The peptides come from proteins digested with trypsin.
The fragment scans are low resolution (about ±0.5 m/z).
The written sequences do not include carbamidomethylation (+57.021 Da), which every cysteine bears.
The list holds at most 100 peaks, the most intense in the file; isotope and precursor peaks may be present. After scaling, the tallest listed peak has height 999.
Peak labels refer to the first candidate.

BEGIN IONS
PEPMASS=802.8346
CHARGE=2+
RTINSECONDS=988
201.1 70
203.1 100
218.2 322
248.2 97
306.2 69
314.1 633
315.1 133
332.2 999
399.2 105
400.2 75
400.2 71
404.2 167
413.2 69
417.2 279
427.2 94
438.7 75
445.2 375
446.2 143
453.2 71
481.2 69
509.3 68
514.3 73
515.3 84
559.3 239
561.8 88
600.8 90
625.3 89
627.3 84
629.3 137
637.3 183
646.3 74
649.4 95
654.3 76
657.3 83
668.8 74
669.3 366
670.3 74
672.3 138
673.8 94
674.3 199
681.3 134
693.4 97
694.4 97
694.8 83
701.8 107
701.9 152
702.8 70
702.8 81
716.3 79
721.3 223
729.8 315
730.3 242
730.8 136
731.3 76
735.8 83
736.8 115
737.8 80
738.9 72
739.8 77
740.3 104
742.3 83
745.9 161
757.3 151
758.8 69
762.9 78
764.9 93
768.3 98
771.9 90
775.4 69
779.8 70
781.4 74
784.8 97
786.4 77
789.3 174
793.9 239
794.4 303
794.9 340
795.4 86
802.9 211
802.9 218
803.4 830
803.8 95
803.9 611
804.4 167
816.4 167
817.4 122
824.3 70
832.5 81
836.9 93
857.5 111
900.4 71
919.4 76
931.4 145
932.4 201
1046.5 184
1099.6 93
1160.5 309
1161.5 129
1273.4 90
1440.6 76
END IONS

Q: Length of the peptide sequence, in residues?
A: Its length is 13 residues.

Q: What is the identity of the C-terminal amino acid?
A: Q (glutamine).

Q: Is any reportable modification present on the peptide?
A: No, none.

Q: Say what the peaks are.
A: 218.2: y2 | 404.2: y3 | 669.3: y5 | 816.4: y6 | 931.4: y7 | 1046.5: y8 | 1160.5: y9 | 637.3: y10++ | 701.9: y11++ | 203.1: b2 | 332.2: b3 | 445.2: b4 | 559.3: b5 | 674.3: b6 | 789.3: b7 | 729.8: b12++ | 201.1: y2-NH3 | 514.3: y4-H2O | 515.3: y4-NH3 | 314.1: b3-H2O | 427.2: b4-H2O | 657.3: b6-NH3 | 919.4: b8-NH3 | 1440.6: b12-H2O | 417.2: a4 | 646.3: a6 | 793.9: prec-H2O++ | 446.2: b4 M+1 | 670.3: y5 M+1 | 1161.5: y9 M+1

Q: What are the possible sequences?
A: {"DSEINDDFHQWAQ": 0.99}

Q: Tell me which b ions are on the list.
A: b2, b3, b4, b5, b6, b7 and b12.

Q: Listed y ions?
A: y2, y3, y5, y6, y7, y8, y9, y10 and y11.